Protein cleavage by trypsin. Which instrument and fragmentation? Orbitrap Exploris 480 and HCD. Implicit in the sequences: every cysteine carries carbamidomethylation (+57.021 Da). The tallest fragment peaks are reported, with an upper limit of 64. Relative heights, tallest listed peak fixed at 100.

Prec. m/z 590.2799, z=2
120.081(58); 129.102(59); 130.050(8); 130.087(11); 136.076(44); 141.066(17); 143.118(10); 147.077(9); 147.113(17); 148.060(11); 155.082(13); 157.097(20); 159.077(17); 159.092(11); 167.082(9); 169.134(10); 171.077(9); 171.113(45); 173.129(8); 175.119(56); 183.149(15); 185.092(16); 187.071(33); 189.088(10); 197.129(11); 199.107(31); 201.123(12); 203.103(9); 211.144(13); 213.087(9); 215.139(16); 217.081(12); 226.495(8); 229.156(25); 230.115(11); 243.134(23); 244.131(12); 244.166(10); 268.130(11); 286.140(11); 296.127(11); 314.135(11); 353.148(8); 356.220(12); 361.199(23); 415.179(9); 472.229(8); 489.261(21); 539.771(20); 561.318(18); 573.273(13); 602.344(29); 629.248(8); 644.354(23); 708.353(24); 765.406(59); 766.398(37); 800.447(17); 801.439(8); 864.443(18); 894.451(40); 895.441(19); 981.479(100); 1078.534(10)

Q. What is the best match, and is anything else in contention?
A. ADEGVM[+15.9949]SLWR (almost certain, 99%)

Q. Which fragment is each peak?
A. y1 175.12 | b2 187.07 | y5 708.35 | y5-CH4SO 644.35 | y2 361.20 | y7 864.44 | y4 561.32 | a2 159.08 | y7-CH4SO 800.45 | immonium W 159.09

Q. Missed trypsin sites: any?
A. None.

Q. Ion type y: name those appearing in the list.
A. y1, y2, y4, y5 and y7.

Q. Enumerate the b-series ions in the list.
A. b2.